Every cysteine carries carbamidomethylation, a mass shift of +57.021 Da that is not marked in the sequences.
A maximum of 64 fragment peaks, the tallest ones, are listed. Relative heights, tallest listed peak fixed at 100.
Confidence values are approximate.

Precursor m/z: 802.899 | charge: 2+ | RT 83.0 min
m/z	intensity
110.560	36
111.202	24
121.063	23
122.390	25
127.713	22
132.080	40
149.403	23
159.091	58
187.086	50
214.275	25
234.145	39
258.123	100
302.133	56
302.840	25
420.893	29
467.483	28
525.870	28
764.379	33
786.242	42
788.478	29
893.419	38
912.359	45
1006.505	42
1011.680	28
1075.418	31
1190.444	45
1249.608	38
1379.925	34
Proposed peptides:
  AWVNQLETATGEASK (prob. 0.90)
PTMs: none
Molecular formula: C69H109N19O25
Bond coverage: 5 of 14
Residues the ladder does not order: A1-W2, V3-Q5, T8-A13, S14-K15
Fragment ions: 159.091 = W immonium, 234.145 = y2, 258.123 = b2, 302.133 = internal-ETA, 764.379 = y8, 893.419 = y9, 1006.505 = y10

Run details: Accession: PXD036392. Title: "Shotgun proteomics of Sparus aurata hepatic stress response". The sample was sourced from Sparus aurata. The peptides come from proteins digested with trypsin. Run on Q Exactive.